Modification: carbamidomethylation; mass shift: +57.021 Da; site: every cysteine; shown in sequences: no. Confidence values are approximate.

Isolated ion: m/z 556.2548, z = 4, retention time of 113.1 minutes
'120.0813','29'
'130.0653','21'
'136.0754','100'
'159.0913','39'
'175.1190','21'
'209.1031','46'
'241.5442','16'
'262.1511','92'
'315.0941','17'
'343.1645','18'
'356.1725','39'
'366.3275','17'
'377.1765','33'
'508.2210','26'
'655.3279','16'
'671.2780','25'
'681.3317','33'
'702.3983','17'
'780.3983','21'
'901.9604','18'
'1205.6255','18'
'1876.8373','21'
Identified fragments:
- y1 +R, 175.1190
- y2 +S, 262.1511
- y3 +D, 377.1765
- y4 +M, 508.2210
- y5 +Y, 671.2780
- b2 +AH, 209.1031
- b3 +F, 356.1725
- b6 +PLD, 681.3317
- b7 +V, 780.3983
- Imm-F, 120.0813
- Imm-Y, 136.0754
- Imm-W, 159.0913
Peptide matches:
- AHFPLDVQWNDLDYMDSR (prob. 99%)
Monoisotopic mass: 2220.9899 Da; Error: +0.1 ppm; Bond coverage: 9 of 17; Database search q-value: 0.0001; Organism: Homo sapiens

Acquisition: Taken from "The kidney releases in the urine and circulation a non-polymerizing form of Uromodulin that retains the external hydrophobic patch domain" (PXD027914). The sample was taken from Homo sapiens. Experimental condition: material: urine; method: Orbitrap Exploris 480, FAIMS 3 compensation voltages, 180 min gradient. Enzyme used for proteolysis: trypsin. Fragmentation: HCD.